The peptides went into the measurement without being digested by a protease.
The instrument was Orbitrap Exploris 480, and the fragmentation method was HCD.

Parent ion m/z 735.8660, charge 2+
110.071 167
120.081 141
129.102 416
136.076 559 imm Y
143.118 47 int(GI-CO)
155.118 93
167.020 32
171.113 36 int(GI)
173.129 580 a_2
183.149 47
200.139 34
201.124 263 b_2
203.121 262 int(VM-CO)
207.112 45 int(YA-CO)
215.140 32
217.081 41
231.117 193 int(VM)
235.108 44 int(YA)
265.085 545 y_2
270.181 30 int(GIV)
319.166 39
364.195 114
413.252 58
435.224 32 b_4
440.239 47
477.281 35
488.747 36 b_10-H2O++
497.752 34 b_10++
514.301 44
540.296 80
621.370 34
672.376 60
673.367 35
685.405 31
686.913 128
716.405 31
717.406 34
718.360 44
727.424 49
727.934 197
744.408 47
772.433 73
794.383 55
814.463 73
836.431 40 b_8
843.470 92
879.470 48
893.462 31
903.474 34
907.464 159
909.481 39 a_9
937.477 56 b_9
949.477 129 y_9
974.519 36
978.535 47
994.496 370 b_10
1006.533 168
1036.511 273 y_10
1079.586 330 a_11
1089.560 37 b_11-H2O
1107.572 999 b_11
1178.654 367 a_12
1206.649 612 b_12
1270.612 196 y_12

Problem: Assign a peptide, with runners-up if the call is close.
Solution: SLYASGRTTGIVMD 99%